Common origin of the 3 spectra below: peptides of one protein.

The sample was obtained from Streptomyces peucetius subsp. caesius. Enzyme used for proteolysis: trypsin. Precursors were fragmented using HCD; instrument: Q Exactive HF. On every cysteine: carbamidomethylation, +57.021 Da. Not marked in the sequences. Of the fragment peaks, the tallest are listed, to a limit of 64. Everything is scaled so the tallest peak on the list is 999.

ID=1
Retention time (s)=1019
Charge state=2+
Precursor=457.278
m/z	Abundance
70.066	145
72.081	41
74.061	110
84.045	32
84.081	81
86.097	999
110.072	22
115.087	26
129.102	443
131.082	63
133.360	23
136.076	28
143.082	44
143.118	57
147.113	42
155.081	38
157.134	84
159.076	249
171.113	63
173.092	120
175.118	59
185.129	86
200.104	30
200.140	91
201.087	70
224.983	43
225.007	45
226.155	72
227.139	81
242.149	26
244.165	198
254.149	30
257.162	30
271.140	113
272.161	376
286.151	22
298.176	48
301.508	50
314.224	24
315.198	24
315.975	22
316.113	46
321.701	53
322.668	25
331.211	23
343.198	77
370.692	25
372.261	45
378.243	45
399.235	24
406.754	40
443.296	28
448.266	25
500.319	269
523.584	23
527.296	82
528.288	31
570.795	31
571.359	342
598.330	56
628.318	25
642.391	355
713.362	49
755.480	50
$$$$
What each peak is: 147.113 -> y1 +K, 244.165 -> y2 +P, 372.261 -> y3 +K, 443.296 -> y4 +A, 500.319 -> y5 +G, 571.359 -> y6 +A, 642.391 -> y7 +A, 321.701 -> y7(2+), 755.480 -> y8 +L, 378.243 -> y8(2+), 406.754 -> y9(2+) +G, 159.076 -> b2 +TG, 272.161 -> b3 +L, 343.198 -> b4 +A, 129.102 -> y1-18, 226.155 -> y2-18, 227.139 -> y2-17, 242.149 -> y5-17(2+), 254.149 -> b3-18, 74.061 -> a1, 131.082 -> a2, 115.087 -> int AA-28, 143.082 -> int AA, 143.118 -> int GL-28, 157.134 -> int LA-28, 171.113 -> int GL, 185.129 -> int LA, 200.104 -> int AAG, 200.140 -> int AK, 257.162 -> int GAK, 271.140 -> int AAGA, 70.066 -> imm. P, 84.081 -> imm. K-17, 86.097 -> imm. L/I
Possible identities:
  TGLAAGAKPK (confidence 0.99)

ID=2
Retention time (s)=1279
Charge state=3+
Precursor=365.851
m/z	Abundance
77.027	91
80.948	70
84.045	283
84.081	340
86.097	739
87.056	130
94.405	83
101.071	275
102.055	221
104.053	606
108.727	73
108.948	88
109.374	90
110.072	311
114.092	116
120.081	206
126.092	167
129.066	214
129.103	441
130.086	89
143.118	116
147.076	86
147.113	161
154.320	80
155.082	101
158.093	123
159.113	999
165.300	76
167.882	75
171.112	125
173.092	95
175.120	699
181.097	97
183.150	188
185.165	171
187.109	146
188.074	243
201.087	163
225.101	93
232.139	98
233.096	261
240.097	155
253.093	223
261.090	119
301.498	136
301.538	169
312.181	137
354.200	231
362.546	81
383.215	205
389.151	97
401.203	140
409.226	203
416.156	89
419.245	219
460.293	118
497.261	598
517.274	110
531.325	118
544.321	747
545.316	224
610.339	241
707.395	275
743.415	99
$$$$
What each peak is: 175.120 -> y1 +R, 312.181 -> y2 +H, 383.215 -> y3 +A, 497.261 -> y4 +N, 610.339 -> y5 +L, 707.395 -> y6 +P, 354.200 -> y6(2+), 261.090 -> b2 +ME, 389.151 -> b3 +Q, 158.093 -> y1-17, 233.096 -> a2, 84.045 -> imm. E-18, 86.097 -> imm. L/I, 87.056 -> imm. N, 101.071 -> imm. Q, 102.055 -> imm. E, 104.053 -> imm. M, 110.072 -> imm. H
Possible identities:
  MEQPLNAHR (confidence 0.99)

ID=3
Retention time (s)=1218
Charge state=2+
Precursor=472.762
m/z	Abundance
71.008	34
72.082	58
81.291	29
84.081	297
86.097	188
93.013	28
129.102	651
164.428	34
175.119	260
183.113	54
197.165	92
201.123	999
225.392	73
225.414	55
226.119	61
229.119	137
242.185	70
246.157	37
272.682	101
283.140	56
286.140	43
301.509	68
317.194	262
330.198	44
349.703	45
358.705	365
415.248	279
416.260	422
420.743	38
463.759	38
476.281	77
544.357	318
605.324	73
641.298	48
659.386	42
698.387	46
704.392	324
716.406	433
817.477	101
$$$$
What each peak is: 175.119 -> y1 +R, 246.157 -> y2 +A, 317.194 -> y3 +A, 416.260 -> y4 +V, 544.357 -> y5 +K, 272.682 -> y5(2+), 659.386 -> y6 +D, 330.198 -> y6(2+), 716.406 -> y7 +G, 358.705 -> y7(2+), 415.248 -> y8(2+) +L, 229.119 -> b2 +DL, 286.140 -> b3 +G, 349.703 -> y7-18(2+), 201.123 -> a2, 463.759 -> precursor-18(2+), 72.082 -> imm. V, 84.081 -> imm. K-17, 86.097 -> imm. L/I
Possible identities:
  DLGDKVAAR (confidence 0.99)
Probably co-isolated: KIVETVTR, 2+, precursor 473.29. Ions: 242.185 -> b2, 476.281 -> y4, 605.324 -> y5, 704.392 -> y6, 817.477 -> y7

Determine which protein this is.
biotin carboxylase (OGH68_23045, A0ABY6IAS3).

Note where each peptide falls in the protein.
DLGDKVAAR (111-119), TGLAAGAKPK (491-500), MEQPLNAHR (549-557).

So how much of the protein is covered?
The covered part amounts to 28 of 583 residues (5%).